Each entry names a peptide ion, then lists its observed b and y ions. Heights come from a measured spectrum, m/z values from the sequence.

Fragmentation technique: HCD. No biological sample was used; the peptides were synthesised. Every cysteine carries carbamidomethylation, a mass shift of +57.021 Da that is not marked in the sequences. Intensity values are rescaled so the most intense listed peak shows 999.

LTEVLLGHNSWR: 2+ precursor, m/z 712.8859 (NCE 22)
175.1190 82 y1
215.1390 77 b2
344.1816 144 b3
361.1983 27 y2
435.2225 35 y7++
443.2500 326 b4
448.2303 54 y3
491.7645 73 y8++
541.2987 170 y9++
556.3341 327 b5
562.2732 183 y4
605.8200 270 y10++
656.3439 202 y11++
669.4182 216 b6
699.3322 296 y5
726.4396 63 b7
756.3536 999 y6
863.4985 79 b8
869.4377 480 y7
977.5414 52 b9
982.5217 312 y8
1064.5735 35 b10
1081.5901 69 y9
1210.6327 77 y10
1250.6528 42 b11

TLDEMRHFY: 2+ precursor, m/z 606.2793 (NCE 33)
182.0812 189 y1
215.1390 212 b2
329.1496 145 y2
330.1660 75 b3
441.7000 42 y6++
442.2082 123 b7++
466.2085 65 y3
499.2134 111 y7++
515.7424 60 b8++
555.7555 120 y8++
622.3096 78 y4
746.3502 149 b6
753.3501 220 y5
882.3927 263 y6
883.4091 390 b7
997.4196 999 y7
1110.5037 73 y8

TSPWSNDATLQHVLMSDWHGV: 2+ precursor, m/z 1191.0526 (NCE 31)
189.0870 44 b2
286.1397 31 b3
312.1666 999 y3
472.2191 61 b4
498.2459 542 y4
559.2511 37 b5
613.2729 163 y5
673.2940 15 b6
700.3049 490 y6
761.8772 22 y13++
788.3210 60 b7
797.3958 42 y14++
831.3454 435 y7
854.9092 40 y15++
859.3581 42 b8
911.9307 58 y16++
944.4294 646 y8
955.4467 223 y17++
960.4058 61 b9
1035.4729 20 b18++
1043.4979 299 y9
1048.4863 68 y18++
1073.4899 59 b10
1097.0127 775 y19++
1104.0023 82 b19++
1132.5131 89 b20++
1140.5288 74 y20++
1180.5568 547 y10
1201.5483 52 b11
1308.6154 183 y11
1338.6073 165 b12
1421.6995 201 y12
1437.6757 174 b13
1522.7471 213 y13
1550.7598 113 b14
1593.7842 183 y14
1681.8003 63 b15
1708.8112 97 y15
1768.8323 19 b16
1822.8541 73 y16
1883.8593 127 b17
1909.8861 113 y17

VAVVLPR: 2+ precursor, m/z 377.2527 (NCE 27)
171.1128 675 b2
175.1190 68 y1
242.6657 13 y4++
270.1812 144 b3
272.1717 165 y2
292.2000 43 y5++
327.7185 3 y6++
369.2496 12 b4
385.2558 533 y3
484.3242 944 y4
579.3865 2 b6
583.3926 999 y5
654.4297 506 y6

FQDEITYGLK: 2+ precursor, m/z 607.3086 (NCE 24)
147.1128 36 y1
260.1969 10 y2
276.1343 478 b2
317.2183 57 y3
391.1612 80 b3
469.7451 2 y8++
480.2816 55 y4
520.2038 43 b4
533.7744 114 y9++
581.3293 141 y5
633.2878 16 b5
694.4134 108 y6
734.3356 7 b6
823.4560 117 y7
897.3989 5 b7
938.4829 999 y8
954.4203 4 b8
1066.5415 53 y9

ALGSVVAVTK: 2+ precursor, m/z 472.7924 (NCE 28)
147.1128 42 y1
185.1284 246 b2
242.1499 43 b3
248.1605 49 y2
329.1819 18 b4
347.2289 41 y3
418.2660 68 y4
437.2738 16 y9++
517.3344 120 y5
616.4028 84 y6
703.4349 99 y7
760.4564 999 y8
873.5404 16 y9

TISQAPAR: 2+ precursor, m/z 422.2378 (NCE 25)
175.1190 78 y1
215.1390 249 b2
271.6559 16 y5++
302.1711 21 b3
315.1719 73 y6++
343.2088 85 y3
414.2459 149 y4
542.3045 132 y5
629.3365 999 y6

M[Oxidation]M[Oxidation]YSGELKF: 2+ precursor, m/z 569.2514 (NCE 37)
166.0863 264 y1
294.1812 999 y2
295.0781 856 b2
407.2653 269 y3
458.1414 225 b3
545.1735 150 b4
593.3293 179 y5
602.1949 112 b5
680.3614 383 y6
731.2375 206 b6
843.4247 351 y7
990.4601 59 y8

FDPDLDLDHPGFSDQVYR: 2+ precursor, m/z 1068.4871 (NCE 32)
175.1190 48 y1
338.1823 33 y2
565.3093 107 y4
603.2885 41 y10++
703.2933 35 b6
767.3682 41 y6
831.3995 75 y14++
914.4366 31 y7
931.4044 26 b8
937.4394 374 y16++
971.4581 81 y8
1068.5109 999 y9
1205.5698 159 y10
1320.5967 52 y11

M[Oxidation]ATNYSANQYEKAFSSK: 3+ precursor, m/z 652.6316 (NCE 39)
147.1128 410 y1
219.0798 999 b2
234.1448 527 y2
320.1275 132 b3
321.1768 700 y3
334.1923 27 y6++
434.1704 56 b4
468.2453 458 y4
480.2453 44 y8++
539.2824 724 y5
544.2745 21 y9++
597.2337 62 b5
601.2960 58 y10++
636.8146 101 y11++
667.3774 530 y6
680.3306 97 y12++
684.2657 22 b6
761.8622 38 y13++
796.4199 368 y7
959.4833 396 y8
1087.5419 94 y9
1201.5848 143 y10
1272.6219 75 y11
1359.6539 105 y12

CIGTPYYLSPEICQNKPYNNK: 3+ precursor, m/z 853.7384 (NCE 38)
147.1128 220 y1
261.1557 257 y2
274.1220 126 b2
331.1435 81 b3
375.1987 146 y3
538.2620 176 y4
635.3148 999 y5
704.3379 59 y11++
752.8643 189 y12++
763.4097 219 y6
796.3803 82 y13++
877.4526 147 y7
1005.5112 70 y8
1165.5419 247 y9
1278.6260 144 y10
1407.6686 58 y11
1504.7213 286 y12
1591.7533 177 y13

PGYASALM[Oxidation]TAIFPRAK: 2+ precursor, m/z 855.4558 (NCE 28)
147.1128 51 y1
155.0815 257 b2
318.1448 496 b3
374.2510 51 y3
389.1819 466 b4
471.3038 999 y4
476.2140 214 b5
547.2511 252 b6
618.3722 903 y5
660.3351 295 b7
661.3685 54 y12++
696.8870 138 y13++
731.4563 394 y6
746.8845 115 b14++
778.4187 183 y14++
782.4030 133 b15++
802.4934 298 y7
806.9294 168 y15++
807.3705 167 b8
903.5411 504 y8
908.4182 69 b9
979.4553 157 b10
1050.5764 506 y9
1092.5394 386 b11
1163.6605 524 y10
1234.6976 292 y11
1239.6078 264 b12
1321.7296 516 y12
1336.6606 40 b13
1392.7667 204 y13
1555.8301 61 y14
1612.8516 33 y15

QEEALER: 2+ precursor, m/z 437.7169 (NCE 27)
175.1190 639 y1
304.1616 792 y2
417.2456 875 y3
488.2827 704 y4
617.3253 999 y5
746.3679 286 y6